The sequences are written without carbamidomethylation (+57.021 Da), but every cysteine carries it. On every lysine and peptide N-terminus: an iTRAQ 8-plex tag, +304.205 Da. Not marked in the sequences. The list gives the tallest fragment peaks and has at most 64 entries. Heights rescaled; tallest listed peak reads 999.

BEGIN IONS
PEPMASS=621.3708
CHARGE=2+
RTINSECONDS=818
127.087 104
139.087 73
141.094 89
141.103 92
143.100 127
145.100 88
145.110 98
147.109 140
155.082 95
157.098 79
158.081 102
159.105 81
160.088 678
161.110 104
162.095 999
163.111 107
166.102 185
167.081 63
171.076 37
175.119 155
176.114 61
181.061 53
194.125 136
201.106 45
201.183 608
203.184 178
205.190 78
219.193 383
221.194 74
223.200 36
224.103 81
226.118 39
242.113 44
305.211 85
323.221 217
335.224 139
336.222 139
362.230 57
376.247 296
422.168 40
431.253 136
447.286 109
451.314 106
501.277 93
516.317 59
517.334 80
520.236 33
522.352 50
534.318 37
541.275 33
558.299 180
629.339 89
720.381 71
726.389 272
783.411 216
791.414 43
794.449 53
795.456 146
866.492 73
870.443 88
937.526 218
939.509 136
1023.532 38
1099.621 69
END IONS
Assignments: y1+ = 451.314, y2+ = 522.352, y5+ = 795.456, y6+ = 866.492, b1+ = 376.247, b2+ = 447.286, b3+ = 534.318, b5+ = 720.381, b6+ = 791.414, b3-H2O+ = 516.317, whole tag = 305.211
Candidates:
1. AASGEAK, 65%

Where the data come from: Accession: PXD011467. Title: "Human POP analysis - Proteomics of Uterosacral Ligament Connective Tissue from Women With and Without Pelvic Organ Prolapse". The sample was obtained from Homo sapiens. Conditions of this sample: material: uterosacral ligament connective tissue. Proteins were digested with trypsin. The spectra were recorded on Q Exactive.